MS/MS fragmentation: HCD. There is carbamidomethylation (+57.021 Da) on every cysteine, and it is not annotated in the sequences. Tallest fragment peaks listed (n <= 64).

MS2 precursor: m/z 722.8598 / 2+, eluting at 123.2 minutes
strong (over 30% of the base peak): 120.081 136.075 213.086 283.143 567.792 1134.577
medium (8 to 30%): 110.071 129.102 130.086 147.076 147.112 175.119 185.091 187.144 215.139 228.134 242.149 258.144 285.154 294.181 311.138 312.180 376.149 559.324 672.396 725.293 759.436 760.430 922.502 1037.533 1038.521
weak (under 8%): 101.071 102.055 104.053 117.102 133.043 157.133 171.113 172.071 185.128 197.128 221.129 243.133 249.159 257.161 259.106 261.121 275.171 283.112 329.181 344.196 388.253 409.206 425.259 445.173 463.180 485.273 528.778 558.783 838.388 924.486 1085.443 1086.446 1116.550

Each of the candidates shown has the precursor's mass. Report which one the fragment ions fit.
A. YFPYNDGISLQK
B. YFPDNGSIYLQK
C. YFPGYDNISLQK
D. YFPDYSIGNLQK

Option D. Compare the matched b and y ions: 8 for A, 8 for B, 7 for C and 11 for D.

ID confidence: 99%
Matched peaks: 147.11 (y1), 275.17 (y2), 388.25 (y3), 559.32 (y5), 672.40 (y6), 759.44 (y7), 922.50 (y8), 1037.53 (y9), 1134.58 (y10), 567.79 (y10++), 311.14 (b2), 129.10 (y1-H2O), 130.09 (y1-NH3), 257.16 (y2-H2O), 258.14 (y2-NH3), 485.27 (y4-NH3), 1116.55 (y10-H2O), 558.78 (y10-H2O++), 283.14 (a2), 171.11 (IG internal), 172.07 (GN internal), 185.09 (PD-CO internal), 213.09 (PD internal), 228.13 (NL internal), 242.15 (LQ internal), 285.15 (IGN internal), 376.15 (PDY internal), 463.18 (PDYS internal), 101.07 (imm Q), 120.08 (imm F), 136.08 (imm Y)